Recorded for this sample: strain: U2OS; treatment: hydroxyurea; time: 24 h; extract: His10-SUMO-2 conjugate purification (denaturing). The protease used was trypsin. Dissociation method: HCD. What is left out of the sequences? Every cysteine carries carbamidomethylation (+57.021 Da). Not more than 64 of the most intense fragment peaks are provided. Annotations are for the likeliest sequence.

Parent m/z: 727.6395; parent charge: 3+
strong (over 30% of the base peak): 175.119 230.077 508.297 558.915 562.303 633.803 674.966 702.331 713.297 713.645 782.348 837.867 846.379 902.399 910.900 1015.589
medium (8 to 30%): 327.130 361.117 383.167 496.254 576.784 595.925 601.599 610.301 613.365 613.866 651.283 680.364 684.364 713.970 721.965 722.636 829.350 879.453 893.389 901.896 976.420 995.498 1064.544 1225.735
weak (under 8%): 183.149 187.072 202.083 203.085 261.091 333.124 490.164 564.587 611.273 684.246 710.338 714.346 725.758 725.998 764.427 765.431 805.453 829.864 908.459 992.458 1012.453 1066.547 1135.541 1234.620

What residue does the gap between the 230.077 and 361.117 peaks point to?
The step is 131.040; methionine (M) has residue mass 131.040 and matches it.

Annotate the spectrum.
175.12 is y1, 202.08 is a2, 203.09 is int(AM), 230.08 is b2, 261.09 is int(ME), 333.12 is a3, 361.12 is b3, 490.16 is b4, 576.78 is y9^2+, 633.80 is y10^2+, 651.28 is y15^3+, 674.97 is y16^3+, 702.33 is y11^2+, 721.97 is parent-NH3^3+, 782.35 is y12^2+, 837.87 is y13-NH3^2+, 846.38 is y13^2+, 901.90 is y14-H2O^2+, 902.40 is y14-H2O^2+ isotope, 910.90 is y14^2+, 976.42 is y15^2+, 1135.54 is y9-NH3

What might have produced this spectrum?
1. (carb)-DAMEQCHNYNARLCAER, 99%